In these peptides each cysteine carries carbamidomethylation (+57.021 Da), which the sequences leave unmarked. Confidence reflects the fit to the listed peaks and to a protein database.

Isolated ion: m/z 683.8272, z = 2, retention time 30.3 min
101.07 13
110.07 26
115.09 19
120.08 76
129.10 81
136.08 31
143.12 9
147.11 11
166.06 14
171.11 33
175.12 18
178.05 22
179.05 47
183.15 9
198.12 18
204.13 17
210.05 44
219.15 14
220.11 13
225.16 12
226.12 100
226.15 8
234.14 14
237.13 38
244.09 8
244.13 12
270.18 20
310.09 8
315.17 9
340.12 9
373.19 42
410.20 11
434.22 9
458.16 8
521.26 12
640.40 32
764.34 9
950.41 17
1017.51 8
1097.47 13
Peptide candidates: {"IGVFGENESTEGK": "99%"}
Formula: C58H91N15O23; Monoisotopic mass: 1365.6412 Da; Error: -1.0 ppm; Intensity explained: 35%; Neutral mass: 1365.640 Da; Residues the ladder does not order: I1-G2, G5-E6, N7-E8, T10-E11
Fragment matches: 147.11 (y1 +K); 204.13 (y2 +G); 434.22 (y4 +TE); 521.26 (y5 +S); 764.34 (y7 +NE); 950.41 (y9 +GE); 1097.47 (y10 +F); 171.11 (b2 +IG); 270.18 (b3 +V); 129.10 (y1-18); 315.17 (y3-18); 143.12 (a2); 120.08 (immonium F)

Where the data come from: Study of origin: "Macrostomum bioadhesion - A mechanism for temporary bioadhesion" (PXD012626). The sample was taken from Macrostomum lignano. Footprint, tail tissue or PNA pull-down proteins reduced (DTT), alkylated (iodoacetamide), digested with trypsin, chymotrypsin, V8, LysC or LysN, ZipTip C18 cleanup; nano-HPLC C18 column coupled to Q Exactive. Conditions of this sample: strain: DV1. Enzyme used for proteolysis: trypsin. Instrument and fragmentation method: Q Exactive, HCD.